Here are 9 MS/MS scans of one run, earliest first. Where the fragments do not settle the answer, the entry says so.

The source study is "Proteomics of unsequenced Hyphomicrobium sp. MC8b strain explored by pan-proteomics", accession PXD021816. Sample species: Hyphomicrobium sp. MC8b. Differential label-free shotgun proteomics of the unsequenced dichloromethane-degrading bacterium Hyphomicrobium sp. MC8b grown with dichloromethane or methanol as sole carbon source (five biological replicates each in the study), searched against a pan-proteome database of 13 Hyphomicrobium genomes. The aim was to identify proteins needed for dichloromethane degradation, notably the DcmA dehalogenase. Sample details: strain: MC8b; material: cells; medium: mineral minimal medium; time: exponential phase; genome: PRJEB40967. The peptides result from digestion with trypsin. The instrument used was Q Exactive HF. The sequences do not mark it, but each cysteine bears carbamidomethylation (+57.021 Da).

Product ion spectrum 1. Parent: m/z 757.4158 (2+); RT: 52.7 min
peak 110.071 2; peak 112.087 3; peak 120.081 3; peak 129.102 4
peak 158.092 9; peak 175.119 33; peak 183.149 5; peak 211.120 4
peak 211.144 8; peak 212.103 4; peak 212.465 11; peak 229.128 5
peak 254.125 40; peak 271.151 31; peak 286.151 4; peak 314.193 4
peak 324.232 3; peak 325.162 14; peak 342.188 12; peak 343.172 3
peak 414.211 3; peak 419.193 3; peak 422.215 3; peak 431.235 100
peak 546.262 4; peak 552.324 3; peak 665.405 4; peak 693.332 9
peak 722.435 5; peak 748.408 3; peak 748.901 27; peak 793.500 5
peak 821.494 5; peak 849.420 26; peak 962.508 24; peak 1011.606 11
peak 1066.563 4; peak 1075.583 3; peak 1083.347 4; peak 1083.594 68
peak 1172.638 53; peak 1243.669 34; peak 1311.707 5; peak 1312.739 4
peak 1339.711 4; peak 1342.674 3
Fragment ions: no ion series assigned
Likeliest peptide: unknown

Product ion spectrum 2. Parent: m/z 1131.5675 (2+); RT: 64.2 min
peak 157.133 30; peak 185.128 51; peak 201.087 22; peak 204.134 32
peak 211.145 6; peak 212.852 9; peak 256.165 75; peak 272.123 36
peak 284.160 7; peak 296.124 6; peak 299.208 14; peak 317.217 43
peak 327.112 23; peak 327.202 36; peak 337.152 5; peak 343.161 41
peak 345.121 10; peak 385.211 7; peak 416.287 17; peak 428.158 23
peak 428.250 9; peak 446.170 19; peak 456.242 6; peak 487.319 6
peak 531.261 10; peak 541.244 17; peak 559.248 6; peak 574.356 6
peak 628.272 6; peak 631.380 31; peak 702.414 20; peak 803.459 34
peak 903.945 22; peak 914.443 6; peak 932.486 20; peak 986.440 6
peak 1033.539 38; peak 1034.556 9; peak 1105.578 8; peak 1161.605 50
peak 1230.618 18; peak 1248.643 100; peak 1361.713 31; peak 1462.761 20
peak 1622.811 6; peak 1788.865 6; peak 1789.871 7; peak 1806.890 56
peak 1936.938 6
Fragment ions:
204.134: y2 +GK
317.217: y3 +L
416.287: y4 +V
185.128: b2 +AI
256.165: b3 +A
327.202: b4 +A
456.242: b5 +E
299.208: y3-H2O
157.133: a2
428.250: a5
272.123: int(AAE)
343.161: int(TPGS)
Likeliest peptide: AIAAEPGCTVSGATETPGSSVLGK with an M+2 precursor
Reliability: 90%

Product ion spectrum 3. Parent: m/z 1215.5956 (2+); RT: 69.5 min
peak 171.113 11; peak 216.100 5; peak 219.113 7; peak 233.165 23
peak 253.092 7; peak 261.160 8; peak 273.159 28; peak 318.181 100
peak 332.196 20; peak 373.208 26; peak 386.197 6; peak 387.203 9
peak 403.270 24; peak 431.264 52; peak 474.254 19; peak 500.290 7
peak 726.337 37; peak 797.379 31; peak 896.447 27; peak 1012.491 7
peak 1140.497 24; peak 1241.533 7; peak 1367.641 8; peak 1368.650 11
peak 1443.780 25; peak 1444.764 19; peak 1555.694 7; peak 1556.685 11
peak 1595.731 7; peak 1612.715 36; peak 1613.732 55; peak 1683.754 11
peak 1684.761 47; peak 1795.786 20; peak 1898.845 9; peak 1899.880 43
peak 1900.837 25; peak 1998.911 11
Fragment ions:
373.208: y3 +PEK
474.254: y4 +T
726.337: y6 +HD
797.379: y7 +A
896.447: y8 +V
1367.641: y12
1555.694: y14 +GM
1612.715: y15 +G
1683.754: y16 +A
1998.911: y19 +VSE
171.113: b2 +VA
318.181: b3 +F
431.264: b4 +I
1795.786: y17-NH3
403.270: a4
219.113: int(AF)
233.165: int(FI-CO)
253.092: int(HD)
261.160: int(FI)
332.196: int(AFI)
1368.650: y12 M+1
1556.685: y14 M+1
1613.732: y15 M+1
1684.761: y16 M+1
Likeliest peptide: VAFIVSEAGGMNIEDVAHDTPEK with an M+1 precursor
Reliability: 99%

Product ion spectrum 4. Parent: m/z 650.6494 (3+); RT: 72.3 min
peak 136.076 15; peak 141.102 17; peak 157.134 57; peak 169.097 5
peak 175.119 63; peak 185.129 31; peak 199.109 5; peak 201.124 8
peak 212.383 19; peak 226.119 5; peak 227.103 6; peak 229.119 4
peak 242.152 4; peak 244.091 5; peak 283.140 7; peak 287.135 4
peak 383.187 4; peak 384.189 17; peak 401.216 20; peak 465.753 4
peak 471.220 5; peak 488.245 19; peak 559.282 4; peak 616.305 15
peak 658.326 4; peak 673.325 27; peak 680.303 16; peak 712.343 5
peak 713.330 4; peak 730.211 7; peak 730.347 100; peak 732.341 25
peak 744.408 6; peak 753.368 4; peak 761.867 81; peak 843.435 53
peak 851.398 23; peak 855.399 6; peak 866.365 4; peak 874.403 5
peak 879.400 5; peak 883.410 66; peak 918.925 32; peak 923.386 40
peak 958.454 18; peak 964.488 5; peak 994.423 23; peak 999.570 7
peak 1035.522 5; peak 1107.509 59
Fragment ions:
175.119: y1 +R
401.216: y3 +PE
488.245: y4 +S
559.282: y5 +A
616.305: y6 +G
673.325: y7 +G
730.347: y8 +G
843.435: y9 +I
958.454: y10 +D
883.410: y18(2+)
918.925: y19(2+) +A
185.129: b2 +LA
242.152: b3 +G
879.400: b9
1107.509: b11 +LD
287.135: y2-NH3
384.189: y3-NH3
471.220: y4-NH3
712.343: y8-H2O
713.330: y8-NH3
658.326: y13-NH3(2+)
874.403: y18-H2O(2+)
157.134: a2
851.398: a9
141.102: int(PA-CO)
169.097: int(PA)
199.109: int(PE-CO)
201.124: int(LD-CO)
227.103: int(PE)
229.119: int(LD)
283.140: int(PAN)
Likeliest peptide: LAGGEPANFLDIGGGASPER plus a sodium ion in place of a proton (+21.982 Da), site not determined
Reliability: 90%

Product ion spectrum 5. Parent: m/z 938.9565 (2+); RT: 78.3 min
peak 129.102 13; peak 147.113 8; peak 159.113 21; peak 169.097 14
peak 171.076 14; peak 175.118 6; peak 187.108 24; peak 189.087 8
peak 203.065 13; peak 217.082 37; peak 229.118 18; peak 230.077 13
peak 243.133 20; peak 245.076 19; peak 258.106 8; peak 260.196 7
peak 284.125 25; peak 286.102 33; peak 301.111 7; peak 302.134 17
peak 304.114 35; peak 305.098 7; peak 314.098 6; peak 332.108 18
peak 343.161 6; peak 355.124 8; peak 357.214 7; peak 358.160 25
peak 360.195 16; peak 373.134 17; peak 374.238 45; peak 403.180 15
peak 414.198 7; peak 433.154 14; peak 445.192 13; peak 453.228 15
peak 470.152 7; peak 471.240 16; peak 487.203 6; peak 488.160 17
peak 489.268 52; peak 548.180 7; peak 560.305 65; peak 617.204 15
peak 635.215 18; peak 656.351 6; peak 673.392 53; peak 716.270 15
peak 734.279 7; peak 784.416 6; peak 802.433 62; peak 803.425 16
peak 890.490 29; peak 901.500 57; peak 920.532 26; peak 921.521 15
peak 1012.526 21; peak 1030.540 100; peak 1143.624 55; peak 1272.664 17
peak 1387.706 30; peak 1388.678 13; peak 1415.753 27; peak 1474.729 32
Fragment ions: no ion series assigned
Likeliest peptide: unknown

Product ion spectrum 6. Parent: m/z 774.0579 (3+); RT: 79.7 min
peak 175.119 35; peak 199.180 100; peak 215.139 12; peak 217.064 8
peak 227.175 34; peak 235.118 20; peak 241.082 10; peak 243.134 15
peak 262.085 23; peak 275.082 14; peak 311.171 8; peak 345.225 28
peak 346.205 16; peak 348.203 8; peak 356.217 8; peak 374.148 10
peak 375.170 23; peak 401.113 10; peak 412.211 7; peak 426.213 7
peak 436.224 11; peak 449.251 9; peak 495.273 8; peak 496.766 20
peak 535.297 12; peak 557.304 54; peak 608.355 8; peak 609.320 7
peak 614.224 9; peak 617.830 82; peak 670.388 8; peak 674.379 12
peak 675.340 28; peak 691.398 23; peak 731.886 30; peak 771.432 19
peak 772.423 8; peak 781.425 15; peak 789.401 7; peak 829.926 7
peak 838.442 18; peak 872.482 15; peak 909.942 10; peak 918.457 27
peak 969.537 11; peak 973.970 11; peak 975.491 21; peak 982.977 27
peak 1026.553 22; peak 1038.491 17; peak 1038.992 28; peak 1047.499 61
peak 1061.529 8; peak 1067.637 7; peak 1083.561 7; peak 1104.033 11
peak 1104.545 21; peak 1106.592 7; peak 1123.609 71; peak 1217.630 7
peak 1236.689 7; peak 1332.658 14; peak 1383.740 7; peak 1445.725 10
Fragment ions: no ion series assigned
Likeliest peptide: unidentified

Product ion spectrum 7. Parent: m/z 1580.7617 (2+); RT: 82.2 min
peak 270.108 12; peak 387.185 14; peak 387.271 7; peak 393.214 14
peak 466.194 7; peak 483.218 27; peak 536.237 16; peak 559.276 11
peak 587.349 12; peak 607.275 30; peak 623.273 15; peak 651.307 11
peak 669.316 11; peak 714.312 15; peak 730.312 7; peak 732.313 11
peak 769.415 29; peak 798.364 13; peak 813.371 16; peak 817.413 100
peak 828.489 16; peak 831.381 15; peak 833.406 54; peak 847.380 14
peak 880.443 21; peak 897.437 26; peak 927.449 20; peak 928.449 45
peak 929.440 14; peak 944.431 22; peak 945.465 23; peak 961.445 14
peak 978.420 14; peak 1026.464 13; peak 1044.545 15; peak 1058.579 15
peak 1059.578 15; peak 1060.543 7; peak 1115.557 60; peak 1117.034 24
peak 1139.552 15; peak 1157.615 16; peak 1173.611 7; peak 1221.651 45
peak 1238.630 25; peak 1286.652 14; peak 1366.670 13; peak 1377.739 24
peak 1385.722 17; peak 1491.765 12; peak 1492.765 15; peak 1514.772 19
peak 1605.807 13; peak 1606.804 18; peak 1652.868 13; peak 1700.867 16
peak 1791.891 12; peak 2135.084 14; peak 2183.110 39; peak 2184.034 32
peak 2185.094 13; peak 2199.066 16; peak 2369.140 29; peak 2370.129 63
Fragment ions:
536.237: y4
607.275: y5 +A
817.413: y7 +PI
945.465: y8 +Q
1044.545: y9 +V
1157.615: y10 +L
1286.652: y11 +E
1385.722: y12 +V
1514.772: y13 +T[+27.9949]
1700.867: y15 +SV
2183.110: y20
732.313: b7
831.381: b8 +V
978.420: b9 +M[+15.9949]
387.185: y3-H2O
927.449: y8-H2O
928.449: y8-NH3
714.312: b7-H2O
813.371: b8-H2O
270.108: int(PGD)
483.218: int(PGDNV)
Likeliest peptide: LAEGTEMVM[+15.9949]PGDNVSVT[+27.9949]VELVQPIAMEEK
Reliability: 35%

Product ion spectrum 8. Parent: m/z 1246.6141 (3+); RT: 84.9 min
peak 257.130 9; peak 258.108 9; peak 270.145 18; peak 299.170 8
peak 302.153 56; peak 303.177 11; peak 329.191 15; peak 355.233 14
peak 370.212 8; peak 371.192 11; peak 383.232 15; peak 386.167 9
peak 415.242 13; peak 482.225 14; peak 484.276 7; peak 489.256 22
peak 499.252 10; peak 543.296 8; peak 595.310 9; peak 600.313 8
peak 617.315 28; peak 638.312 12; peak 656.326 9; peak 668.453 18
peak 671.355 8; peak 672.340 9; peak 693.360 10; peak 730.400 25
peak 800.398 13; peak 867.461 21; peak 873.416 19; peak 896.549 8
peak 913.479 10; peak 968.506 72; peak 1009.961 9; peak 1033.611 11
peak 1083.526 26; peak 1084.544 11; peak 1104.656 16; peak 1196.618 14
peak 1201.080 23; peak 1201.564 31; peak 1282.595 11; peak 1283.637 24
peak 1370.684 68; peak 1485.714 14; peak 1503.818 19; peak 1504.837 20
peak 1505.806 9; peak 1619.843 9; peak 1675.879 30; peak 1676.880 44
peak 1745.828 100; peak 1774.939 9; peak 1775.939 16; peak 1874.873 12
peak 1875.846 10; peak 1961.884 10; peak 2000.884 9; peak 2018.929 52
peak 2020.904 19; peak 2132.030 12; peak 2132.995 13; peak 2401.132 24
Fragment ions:
303.177: y2 +QR
489.256: y3 +W
617.315: y4 +Q
730.400: y5 +L
867.461: y6 +H
968.506: y7 +T
1083.526: y8 +D
1196.618: y9 +L
302.153: b3 +AMV
415.242: b4 +L
543.296: b5 +Q
600.313: b6 +G
671.355: b7 +A
800.398: b8 +E
913.479: b9 +I
1775.939: b17
258.108: int(GAE)
270.145: int(PTA)
299.170: int(LQG)
371.192: int(GAEI)
383.232: int(PTAI)
386.167: int(QGAE)
Likeliest peptide: AMVLQGAEILFYPTAIGSEPYDATLDTHLQWQR with an M+3 precursor
Reliability: 90%

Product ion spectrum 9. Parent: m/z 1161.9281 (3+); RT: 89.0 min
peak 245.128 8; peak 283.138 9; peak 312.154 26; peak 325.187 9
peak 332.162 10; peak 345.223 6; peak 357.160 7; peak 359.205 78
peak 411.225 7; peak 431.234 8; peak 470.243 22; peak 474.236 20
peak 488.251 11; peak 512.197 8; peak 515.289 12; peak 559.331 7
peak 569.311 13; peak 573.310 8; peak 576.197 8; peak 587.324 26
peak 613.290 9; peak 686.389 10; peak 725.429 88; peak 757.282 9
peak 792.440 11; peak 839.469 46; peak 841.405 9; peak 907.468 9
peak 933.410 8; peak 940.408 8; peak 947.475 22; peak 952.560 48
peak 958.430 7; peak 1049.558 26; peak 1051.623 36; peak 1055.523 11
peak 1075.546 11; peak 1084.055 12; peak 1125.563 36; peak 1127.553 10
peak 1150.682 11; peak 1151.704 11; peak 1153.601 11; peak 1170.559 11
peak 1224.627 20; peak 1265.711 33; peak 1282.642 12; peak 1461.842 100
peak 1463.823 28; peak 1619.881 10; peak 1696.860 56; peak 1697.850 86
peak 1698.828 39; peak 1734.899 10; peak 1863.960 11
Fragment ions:
359.205: y3 +PSR
515.289: y5 +GV
725.429: y7 +PL
839.469: y8 +N
952.560: y9 +L
1051.623: y10 +V
1150.682: y11 +V
1265.711: y12 +D
1461.842: y14 +PV
1619.881: y16 +GT
1863.960: y18 +ED
474.236: b5
587.324: b6 +I
686.389: b7 +V
245.128: y2-NH3
325.187: b4-H2O
569.311: b6-H2O
312.154: int(PVD)
332.162: int(SMI)
411.225: int(PVDV)
431.234: int(VSMI)
576.197: int(PSEDM[+15.9949])
Likeliest peptide: GVVSMIVPSEDM[+15.9949]PFLEDGTPVDVVLNPLGVPSR with an M+2 precursor
Reliability: 75%
Other possibilities: GVVSMIVP[+15.9949]SEDMPFLEDGTPVDVVLNPLGVPSR with an M+2 precursor (prob. 5%); GVVSMIVPSEDMP[+15.9949]FLEDGTPVDVVLNPLGVPSR with an M+2 precursor (prob. 5%)